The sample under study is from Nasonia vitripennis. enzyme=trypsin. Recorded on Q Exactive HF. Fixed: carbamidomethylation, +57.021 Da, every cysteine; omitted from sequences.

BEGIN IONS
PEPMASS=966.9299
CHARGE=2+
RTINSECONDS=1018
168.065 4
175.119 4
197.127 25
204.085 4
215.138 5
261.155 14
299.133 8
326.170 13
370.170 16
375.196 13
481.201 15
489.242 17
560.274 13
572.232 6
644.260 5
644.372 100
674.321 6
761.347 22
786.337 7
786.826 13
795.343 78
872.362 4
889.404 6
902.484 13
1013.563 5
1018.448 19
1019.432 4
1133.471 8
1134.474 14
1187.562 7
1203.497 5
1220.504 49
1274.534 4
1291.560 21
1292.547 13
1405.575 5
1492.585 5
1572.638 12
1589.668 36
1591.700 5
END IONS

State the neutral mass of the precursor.
1931.845 Da, which is the difference m/z − 1.00728 multiplied by 2.

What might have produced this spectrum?
ITEPSNASDEQSNANNNK
ID confidence: 99%

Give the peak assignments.
y15^2+	795.34
y11	1220.50
y15	1589.67
b2-18	197.13
y7	761.35
y12	1291.56
y9	1018.45
y4	489.24
PSNA internal	370.17
y2	261.16
y15-17^2+	786.83
y5	560.27
b3-18	326.17
y3	375.20
y15-17	1572.64
y10	1133.47
PSN internal	299.13
y15-18^2+	786.34
y8	889.40
y6	674.32
y11-17	1203.50
y13	1405.58
b2	215.14
y12-17	1274.53

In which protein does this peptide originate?
Eukaryotic translation initiation factor 4E transporter (A0A7M7Q968), residues 540 to 557; number of other genes with the same peptide: 5.

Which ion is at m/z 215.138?
m/z 215.138 is labelled b2, which refers to the first 2 residues (IT), charge 1+.

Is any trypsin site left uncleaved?
Count: 0.

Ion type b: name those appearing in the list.
b2.